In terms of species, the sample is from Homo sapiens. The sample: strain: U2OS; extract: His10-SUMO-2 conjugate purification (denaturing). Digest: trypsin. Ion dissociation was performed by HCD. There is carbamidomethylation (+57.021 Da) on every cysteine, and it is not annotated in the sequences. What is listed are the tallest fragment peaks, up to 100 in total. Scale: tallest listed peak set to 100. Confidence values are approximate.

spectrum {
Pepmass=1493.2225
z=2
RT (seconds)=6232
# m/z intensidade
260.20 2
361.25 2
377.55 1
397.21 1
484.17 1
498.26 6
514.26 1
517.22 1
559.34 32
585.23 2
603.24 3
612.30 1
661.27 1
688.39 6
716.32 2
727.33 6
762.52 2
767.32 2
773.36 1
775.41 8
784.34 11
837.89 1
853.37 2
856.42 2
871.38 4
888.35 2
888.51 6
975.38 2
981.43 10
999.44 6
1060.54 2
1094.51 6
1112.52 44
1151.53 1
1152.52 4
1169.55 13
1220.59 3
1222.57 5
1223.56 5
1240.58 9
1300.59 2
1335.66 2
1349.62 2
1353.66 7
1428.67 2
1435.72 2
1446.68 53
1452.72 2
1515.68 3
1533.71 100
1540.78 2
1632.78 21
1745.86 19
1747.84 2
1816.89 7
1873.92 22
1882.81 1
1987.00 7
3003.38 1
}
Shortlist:
1. [Gln->pyro-Glu]-QVSVTNDGSQLGALVSPECGDLSEPTTLK, 99%
Mods: cyclisation to pyroglutamate on the N-terminus | Molecular formula: C125H205N33O49S | Theoretical neutral mass: 2984.4285 Da | Share of listed intensity explained: 94% | Organism: Homo sapiens | Precursor neutral mass: 2984.430 Da
Interpreted peaks: [(260.20, "y2"), (361.25, "y3"), (559.34, "y5"), (688.39, "y6"), (775.41, "y7"), (888.51, "y8"), (1060.54, "y10"), (1220.59, "y11"), (1349.62, "y12"), (1446.68, "y13"), (1533.71, "y14"), (1632.78, "y15"), (1745.86, "y16"), (1816.89, "y17"), (1873.92, "y18"), (1987.00, "y19"), (397.21, "b4"), (498.26, "b5"), (612.30, "b6"), (727.33, "b7"), (784.34, "b8"), (871.38, "b9"), (999.44, "b10"), (1112.52, "b11"), (1169.55, "b12"), (1240.58, "b13"), (1353.66, "b14"), (1452.72, "b15"), (1428.67, "y13-H2O"), (1515.68, "y14-H2O"), (767.32, "b8-NH3"), (853.37, "b9-H2O"), (981.43, "b10-H2O"), (1094.51, "b11-H2O"), (1151.53, "b12-H2O"), (1152.52, "b12-NH3"), (1222.57, "b13-H2O"), (1223.56, "b13-NH3"), (1335.66, "b14-H2O"), (1435.72, "b15-NH3"), (1747.84, "b18-H2O")]